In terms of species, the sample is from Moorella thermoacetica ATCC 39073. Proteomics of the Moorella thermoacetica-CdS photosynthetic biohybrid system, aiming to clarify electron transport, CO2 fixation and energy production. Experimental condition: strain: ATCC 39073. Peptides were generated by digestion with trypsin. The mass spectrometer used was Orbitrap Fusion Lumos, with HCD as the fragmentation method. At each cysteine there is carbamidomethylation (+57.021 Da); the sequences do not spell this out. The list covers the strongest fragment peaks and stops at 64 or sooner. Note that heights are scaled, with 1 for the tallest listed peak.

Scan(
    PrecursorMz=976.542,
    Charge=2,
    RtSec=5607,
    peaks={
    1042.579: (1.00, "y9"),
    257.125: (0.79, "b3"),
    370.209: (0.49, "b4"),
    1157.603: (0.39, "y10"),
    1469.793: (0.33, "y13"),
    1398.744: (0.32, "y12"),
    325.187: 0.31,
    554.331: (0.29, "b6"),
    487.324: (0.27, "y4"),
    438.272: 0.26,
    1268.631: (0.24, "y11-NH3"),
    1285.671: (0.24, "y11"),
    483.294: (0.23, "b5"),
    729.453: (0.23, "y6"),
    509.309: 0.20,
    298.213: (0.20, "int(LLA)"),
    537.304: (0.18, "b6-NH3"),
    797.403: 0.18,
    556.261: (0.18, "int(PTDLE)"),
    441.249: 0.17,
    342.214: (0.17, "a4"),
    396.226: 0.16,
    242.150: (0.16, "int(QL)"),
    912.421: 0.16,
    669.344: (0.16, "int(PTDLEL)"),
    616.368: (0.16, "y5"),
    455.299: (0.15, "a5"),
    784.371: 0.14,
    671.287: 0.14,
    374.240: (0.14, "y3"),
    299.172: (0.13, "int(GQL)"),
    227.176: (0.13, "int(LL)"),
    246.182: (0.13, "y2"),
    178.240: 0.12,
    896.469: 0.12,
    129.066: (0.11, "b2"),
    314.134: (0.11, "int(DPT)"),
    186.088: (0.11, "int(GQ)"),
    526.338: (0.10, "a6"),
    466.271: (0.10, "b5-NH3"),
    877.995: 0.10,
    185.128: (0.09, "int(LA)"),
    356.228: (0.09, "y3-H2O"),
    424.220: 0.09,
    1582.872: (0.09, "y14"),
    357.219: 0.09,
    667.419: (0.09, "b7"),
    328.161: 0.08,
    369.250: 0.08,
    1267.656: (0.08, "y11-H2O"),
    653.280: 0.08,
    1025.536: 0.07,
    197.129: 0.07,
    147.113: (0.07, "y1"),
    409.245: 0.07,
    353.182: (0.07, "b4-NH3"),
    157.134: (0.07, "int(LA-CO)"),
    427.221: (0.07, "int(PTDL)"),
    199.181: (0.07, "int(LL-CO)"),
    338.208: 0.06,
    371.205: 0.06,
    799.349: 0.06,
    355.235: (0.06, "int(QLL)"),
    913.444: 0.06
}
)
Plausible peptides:
#1 AGQLLALQDPTDLELQVK, 99%
Matched intensity: 73%; Neutral mass: 1951.069 Da